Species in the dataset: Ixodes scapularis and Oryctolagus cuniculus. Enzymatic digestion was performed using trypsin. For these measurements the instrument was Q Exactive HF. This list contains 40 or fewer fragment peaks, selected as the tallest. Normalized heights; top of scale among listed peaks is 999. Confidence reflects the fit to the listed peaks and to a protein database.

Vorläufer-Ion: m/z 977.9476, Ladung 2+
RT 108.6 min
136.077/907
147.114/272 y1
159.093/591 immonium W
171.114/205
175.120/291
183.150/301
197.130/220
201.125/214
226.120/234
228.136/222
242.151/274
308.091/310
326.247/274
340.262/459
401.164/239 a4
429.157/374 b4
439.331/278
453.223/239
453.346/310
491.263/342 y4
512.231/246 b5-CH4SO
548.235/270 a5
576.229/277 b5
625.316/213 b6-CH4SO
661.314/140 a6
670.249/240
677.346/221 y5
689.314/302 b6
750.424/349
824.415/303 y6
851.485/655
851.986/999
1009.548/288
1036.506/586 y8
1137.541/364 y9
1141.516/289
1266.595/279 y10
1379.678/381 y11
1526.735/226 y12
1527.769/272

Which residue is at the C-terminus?
Lysine (K)

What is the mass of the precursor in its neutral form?
Subtract 1.00728 from the m/z and multiply the result by 2: 1953.881 Da.

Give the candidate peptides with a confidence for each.
M(+15.99)SGHFLETPDFWGTWK (prob. 0.99)

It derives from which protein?
Putative vitellogenin-1 (A0A4D5RGV6, Ixodes scapularis), residues 1032 to 1047; number of other genes with the same peptide: 1.

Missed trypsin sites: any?
None present.

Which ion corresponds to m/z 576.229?
m/z 576.229 corresponds to b5, i.e. the first 5 residues (MSGHF), charge 1+.